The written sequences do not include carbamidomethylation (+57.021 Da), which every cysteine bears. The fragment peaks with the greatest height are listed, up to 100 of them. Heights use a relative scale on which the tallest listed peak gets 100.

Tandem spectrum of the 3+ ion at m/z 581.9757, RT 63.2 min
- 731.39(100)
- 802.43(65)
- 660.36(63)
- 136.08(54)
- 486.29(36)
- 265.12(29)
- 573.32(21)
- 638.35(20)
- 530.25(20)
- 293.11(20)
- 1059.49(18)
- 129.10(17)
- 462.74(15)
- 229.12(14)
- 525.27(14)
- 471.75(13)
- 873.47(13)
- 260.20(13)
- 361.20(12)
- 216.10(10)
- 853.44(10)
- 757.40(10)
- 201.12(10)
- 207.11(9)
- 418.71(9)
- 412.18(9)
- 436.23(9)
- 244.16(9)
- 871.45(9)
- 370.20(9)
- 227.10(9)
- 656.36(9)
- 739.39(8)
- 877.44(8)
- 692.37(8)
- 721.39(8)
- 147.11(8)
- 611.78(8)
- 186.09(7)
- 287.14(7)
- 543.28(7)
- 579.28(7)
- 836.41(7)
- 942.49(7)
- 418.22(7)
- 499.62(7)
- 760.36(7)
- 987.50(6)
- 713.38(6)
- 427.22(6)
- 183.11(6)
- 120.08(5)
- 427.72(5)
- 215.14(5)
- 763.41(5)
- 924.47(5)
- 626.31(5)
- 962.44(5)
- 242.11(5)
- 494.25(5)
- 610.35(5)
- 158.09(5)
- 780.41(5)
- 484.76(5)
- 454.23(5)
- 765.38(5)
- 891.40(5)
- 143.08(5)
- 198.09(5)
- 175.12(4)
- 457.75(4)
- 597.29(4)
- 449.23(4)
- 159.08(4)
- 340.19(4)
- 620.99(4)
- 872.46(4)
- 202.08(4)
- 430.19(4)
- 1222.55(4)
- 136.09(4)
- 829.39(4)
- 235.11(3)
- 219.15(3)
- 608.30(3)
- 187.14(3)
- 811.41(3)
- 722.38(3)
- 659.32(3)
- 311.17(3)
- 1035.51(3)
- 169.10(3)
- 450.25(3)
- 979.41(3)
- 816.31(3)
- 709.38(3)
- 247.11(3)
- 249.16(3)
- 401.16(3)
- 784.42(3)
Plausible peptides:
#1 EGKDILTNAAASSPELK 99%
Modified residues: none; Elemental formula: C74H126N20O28; Calculated mass: 1742.9050 Da; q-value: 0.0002; Measured neutral mass: 1742.905 Da; Residues the ladder does not order: E1-D4, P14-E15
Peak identities:
mz,ion
731.39,y7
802.43,y8
660.36,y6
486.29,y4
573.32,y5
638.35,b6-H2O
129.10,y1-H2O
462.74,b9-H2O^2+
229.12,int DI
525.27,b5-H2O
471.75,b9^2+
873.47,y9
260.20,y2
216.10,int TN
853.44,b8-H2O
757.40,b7
201.12,int DI-CO
412.18,b4-H2O
436.23,b8^2+
871.45,b8
370.20,b7-H2O^2+
227.10,int PE
656.36,b6
739.39,b7-H2O
147.11,y1
186.09,int NA
287.14,int TNA
543.28,b5
942.49,b9
987.50,y10
713.38,y7-H2O
427.22,b8-H2O^2+
427.72,b8-NH3^2+
215.14,int LT
924.47,b9-H2O
494.25,y10^2+
158.09,int NA-CO
143.08,int AA
198.09,int TN-H2O
159.08,a2
340.19,int PEL
872.46,prec^2+
430.19,b4
187.14,int LT-CO
401.16,int SSPE
784.42,y8-H2O

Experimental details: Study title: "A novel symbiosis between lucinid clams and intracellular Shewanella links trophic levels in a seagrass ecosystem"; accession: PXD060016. Gill proteins extracted in SDT buffer and digested with trypsin by FASP; 800 ng of peptides separated on a 75 cm C18 column with a 140 min gradient; Q Exactive HF data-dependent top-15 HCD acquisition. Experimental condition: organism: Loripes orbiculatus with symbionts (Candidatus Thiodiazotropha taylori, Shewanella sp.); material: gill tissue; setting: intertidal seagrass sediment. Proteins were proteolysed with trypsin. The instrument in this experiment was Q Exactive HF; ions were fragmented by HCD.